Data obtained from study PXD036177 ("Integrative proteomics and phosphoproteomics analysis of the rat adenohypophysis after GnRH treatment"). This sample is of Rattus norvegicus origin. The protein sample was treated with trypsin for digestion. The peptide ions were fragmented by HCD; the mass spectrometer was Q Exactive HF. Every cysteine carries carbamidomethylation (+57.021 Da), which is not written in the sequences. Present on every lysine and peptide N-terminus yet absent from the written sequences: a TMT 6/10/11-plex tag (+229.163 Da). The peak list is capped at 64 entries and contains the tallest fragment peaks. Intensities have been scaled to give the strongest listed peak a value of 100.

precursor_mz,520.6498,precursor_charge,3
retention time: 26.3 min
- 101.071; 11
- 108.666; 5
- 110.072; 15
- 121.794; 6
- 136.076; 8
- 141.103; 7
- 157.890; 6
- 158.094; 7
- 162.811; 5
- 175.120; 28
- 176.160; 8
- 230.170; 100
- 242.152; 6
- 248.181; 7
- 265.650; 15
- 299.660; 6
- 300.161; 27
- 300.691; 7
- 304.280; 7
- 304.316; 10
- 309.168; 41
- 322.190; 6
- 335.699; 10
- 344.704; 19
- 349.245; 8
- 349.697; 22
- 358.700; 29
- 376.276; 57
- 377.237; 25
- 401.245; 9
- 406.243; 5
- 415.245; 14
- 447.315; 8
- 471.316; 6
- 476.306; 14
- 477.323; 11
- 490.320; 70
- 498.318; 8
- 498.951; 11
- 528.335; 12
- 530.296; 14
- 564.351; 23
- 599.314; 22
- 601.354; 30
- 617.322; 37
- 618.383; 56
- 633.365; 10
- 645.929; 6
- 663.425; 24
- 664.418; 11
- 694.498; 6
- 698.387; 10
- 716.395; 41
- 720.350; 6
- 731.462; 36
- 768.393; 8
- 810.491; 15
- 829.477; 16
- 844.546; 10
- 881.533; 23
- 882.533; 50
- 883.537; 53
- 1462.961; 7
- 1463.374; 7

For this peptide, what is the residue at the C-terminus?
Lysine, K.

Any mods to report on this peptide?
No modification to report.

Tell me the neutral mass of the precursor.
The expression (m/z − 1.00728) × 3 evaluates to 1558.928 Da.

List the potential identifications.
YHSVILQNK (near certain, 99%)

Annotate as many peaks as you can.
Imm-Q	101.071
Imm-H	110.072
Imm-Y	136.076
cleaved tag	230.170
int(LQ)	242.152
b2++	265.650
b3-H2O++	300.161
b3++	309.168
b4-H2O++	349.697
b4++	358.700
y1	376.276
b5-H2O++	406.243
b5++	415.245
y2	490.320
b2	530.296
b3-H2O	599.314
y3-NH3	601.354
b3	617.322
y3	618.383
b4-H2O	698.387
b4	716.395
y4	731.462
b5	829.477
y5	844.546

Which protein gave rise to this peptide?
Protein arginine methyltransferase 2 (Prmt2, Q6AYB9), residues 155 to 163 (other genes whose proteins hold it: 1).

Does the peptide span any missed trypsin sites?
No.

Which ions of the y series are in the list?
y1, y2, y3, y4 and y5.